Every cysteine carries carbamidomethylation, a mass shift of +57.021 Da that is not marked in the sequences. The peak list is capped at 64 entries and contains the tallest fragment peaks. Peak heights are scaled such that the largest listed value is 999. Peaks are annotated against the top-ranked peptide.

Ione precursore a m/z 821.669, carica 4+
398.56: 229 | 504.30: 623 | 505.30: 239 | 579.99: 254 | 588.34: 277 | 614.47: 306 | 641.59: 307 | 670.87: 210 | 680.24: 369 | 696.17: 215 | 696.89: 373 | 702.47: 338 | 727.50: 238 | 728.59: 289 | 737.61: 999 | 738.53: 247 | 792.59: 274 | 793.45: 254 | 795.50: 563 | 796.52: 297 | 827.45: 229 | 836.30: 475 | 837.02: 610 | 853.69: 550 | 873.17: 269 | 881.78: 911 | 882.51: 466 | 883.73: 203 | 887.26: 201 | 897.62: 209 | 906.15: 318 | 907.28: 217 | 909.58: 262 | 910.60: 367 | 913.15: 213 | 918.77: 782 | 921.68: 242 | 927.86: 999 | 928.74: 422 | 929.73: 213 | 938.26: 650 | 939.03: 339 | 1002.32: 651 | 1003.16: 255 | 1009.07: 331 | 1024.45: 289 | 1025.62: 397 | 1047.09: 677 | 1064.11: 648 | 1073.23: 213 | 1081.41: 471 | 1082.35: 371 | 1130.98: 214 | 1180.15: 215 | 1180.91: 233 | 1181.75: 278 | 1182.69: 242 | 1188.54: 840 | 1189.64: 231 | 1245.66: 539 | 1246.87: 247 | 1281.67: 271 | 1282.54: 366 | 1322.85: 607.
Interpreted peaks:
398.56: y7++
504.30: y4+
505.30: y4+ M+1
579.99: b10++
588.34: b15+++
641.59: y5+ or y12++
727.50: b6+
737.61: b13++
792.59: b14-H2O++ or b21+++
795.50: y7+
796.52: y7+ M+1
881.78: b15++ or b24+++
906.15: y16++
909.58: y8+
938.26: b16++
1002.32: b17++
1009.07: b27+++
1024.45: y9+
1081.41: b19++
1130.98: b20++
1188.54: b21++
1245.66: b11+
1281.67: y12+
Putative IDs:
1) LRDKLTPNGYSLDQCIQTGVDNPGHPFIK	0.99
Formula: C144H227N41O45S; Calculated monoisotopic mass: 3282.6455 Da; Backbone bonds with an ion: 13 of 28

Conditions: The sample analysed here came from Gallus gallus. Conditions of this sample: material: spermatozoa. enzyme=trypsin. Acquisition instrument: LTQ Orbitrap Velos. MS2 resolution: low (0.5 m/z tolerance).